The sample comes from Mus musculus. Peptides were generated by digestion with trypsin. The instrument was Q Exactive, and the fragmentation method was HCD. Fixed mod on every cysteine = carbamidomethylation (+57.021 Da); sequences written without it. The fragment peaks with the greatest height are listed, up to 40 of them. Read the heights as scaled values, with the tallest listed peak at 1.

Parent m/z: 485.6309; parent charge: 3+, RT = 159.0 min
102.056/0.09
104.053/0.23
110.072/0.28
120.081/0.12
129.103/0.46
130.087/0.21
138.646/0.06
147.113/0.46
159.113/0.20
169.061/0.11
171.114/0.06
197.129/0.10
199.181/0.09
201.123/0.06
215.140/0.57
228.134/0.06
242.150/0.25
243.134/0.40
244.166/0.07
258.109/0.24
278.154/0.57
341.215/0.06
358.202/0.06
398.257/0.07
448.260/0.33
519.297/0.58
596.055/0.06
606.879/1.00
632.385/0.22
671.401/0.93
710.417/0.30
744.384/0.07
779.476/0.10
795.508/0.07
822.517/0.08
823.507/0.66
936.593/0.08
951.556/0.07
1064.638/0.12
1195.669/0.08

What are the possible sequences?
LQ[+0.9840]LRPTLIAGIMK
Assignment confidence: almost certain, 99%

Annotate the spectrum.
y(1) at 147.113, y(2) at 278.154, y(4) at 448.260, y(5) at 519.297, y(6) at 632.385, y(11)^2 at 606.879, y(12)^2 at 671.401, b(2) at 243.134, b(6) at 710.417, b(7) at 823.507, b(8) at 936.593, b(10) at 1064.638, y(1)-H2O at 129.103, y(1)-NH3 at 130.087, a(2) at 215.140, a(7) at 795.508, int(GI) at 171.114, int(IAG) at 242.150, Imm-M at 104.053